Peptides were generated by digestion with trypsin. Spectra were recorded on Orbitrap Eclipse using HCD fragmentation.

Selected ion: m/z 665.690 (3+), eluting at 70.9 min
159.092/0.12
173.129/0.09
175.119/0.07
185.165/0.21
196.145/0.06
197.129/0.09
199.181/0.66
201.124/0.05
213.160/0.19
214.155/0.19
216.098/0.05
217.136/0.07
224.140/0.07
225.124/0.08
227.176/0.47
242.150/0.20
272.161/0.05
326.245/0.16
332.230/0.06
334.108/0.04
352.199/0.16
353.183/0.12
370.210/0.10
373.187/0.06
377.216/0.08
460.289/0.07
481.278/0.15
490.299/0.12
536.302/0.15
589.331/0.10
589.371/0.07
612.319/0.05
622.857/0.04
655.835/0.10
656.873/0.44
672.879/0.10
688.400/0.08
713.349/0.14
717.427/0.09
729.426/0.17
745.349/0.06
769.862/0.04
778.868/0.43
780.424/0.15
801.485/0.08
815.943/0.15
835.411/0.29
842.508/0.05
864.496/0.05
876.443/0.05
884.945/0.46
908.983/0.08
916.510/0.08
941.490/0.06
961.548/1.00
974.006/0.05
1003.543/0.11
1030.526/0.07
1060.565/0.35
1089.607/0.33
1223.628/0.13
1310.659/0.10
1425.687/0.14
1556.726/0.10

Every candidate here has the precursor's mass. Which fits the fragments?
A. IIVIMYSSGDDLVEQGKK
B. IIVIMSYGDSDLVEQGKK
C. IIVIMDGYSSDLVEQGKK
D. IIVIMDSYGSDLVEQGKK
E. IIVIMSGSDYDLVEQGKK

Answer: D (IIVIMDSYGSDLVEQGKK).

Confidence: confident, 99%
Interpreted peaks: internal IV-CO (185.17), a2 (199.18), internal IV (213.16), b2 (227.18), b3 (326.25), y3 (332.23), internal MDS (334.11), y4 (460.29), y5 (589.33), y11(2+) (612.32), y12(2+) (655.84), y6 (688.40), y13(2+) (713.35), y14-H2O(2+) (769.86), y14(2+) (778.87), y7 (801.49), y15(2+) (835.41), y16(2+) (884.95), y8 (916.51), y17(2+) (941.49), y9 (1003.54), y10 (1060.57), y11 (1223.63), y12 (1310.66), y13 (1425.69), y14 (1556.73)